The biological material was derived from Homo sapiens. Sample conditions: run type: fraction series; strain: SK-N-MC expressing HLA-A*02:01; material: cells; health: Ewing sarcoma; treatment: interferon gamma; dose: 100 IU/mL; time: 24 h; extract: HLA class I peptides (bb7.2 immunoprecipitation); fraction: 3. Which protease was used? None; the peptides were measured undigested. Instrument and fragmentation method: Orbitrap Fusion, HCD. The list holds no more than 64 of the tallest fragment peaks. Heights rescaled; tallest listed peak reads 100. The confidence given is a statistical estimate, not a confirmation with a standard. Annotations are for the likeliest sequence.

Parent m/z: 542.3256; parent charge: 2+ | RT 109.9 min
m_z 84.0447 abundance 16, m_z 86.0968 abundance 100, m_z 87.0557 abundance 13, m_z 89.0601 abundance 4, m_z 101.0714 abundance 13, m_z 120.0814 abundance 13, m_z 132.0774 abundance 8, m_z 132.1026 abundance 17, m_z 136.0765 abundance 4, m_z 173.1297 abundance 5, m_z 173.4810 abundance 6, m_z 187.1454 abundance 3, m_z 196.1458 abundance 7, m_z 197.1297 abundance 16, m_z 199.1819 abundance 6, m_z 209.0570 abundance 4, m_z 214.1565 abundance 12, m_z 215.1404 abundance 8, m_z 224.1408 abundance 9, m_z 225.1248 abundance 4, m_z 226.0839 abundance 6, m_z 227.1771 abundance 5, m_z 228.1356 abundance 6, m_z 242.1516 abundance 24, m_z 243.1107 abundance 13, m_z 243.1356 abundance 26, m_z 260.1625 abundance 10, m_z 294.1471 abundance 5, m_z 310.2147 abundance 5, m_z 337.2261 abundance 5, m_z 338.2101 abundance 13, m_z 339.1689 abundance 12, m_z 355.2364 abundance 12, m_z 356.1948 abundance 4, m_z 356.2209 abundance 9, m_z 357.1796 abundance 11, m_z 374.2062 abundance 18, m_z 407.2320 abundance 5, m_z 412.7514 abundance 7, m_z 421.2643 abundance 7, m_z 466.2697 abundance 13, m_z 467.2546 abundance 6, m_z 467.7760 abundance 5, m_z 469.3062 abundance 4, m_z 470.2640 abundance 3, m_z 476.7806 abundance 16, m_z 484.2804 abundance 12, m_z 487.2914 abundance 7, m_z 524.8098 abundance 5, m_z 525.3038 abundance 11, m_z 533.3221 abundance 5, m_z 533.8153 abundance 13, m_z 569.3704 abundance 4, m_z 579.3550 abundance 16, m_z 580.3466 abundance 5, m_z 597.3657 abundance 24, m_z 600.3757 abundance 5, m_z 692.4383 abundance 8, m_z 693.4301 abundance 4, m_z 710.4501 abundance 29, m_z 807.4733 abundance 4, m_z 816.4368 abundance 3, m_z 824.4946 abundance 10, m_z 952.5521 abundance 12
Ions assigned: 86.10: L/I immonium | 710.45: b6+ | 243.14: y2-NH3+ | 597.37: b5+ | 242.15: b2+ | 374.21: y3+ | 132.10: y1+ | 84.04: E-H2O immonium | 579.36: b5-H2O+ | 338.21: b3-NH3+ | 243.11: int. NQ | 466.27: b4-H2O+ | 533.82: parent-NH3++ | 101.07: a1+ | 87.06: N immonium | 214.16: a2+ | 355.24: b3+ | 484.28: b4+ | 952.55: b8+ | 357.18: y3-NH3+ | 824.49: b7+ | 260.16: y2+ | 356.22: int. LLE | 224.14: b2-H2O+ | 692.44: b6-H2O+ | 487.29: y4+ | 467.25: b4-NH3+ | 228.14: int. LN | 199.18: int. LL-CO | 337.23: b3-H2O+ | 600.38: y5+ | 227.18: int. LL | 533.32: parent-H2O++ | 569.37: a5+ | 356.19: y3-H2O+ | 693.43: b6-NH3+ | 807.47: b7-NH3+ | 225.12: b2-NH3+ | 469.31: int. LLEL | 470.26: y4-NH3+
Candidate sequences:
1. QLLELLNQL - 99%
Modifications: none | Backbone bonds with an ion: 7 of 8 | From protein: Hepatocyte growth factor-regulated tyrosine kinase substrate (HGS, O14964) | Location: 452-460 | Taxon: Homo sapiens | Precursor neutral mass: 1082.637 Da | Order taken from the database: Q1-L2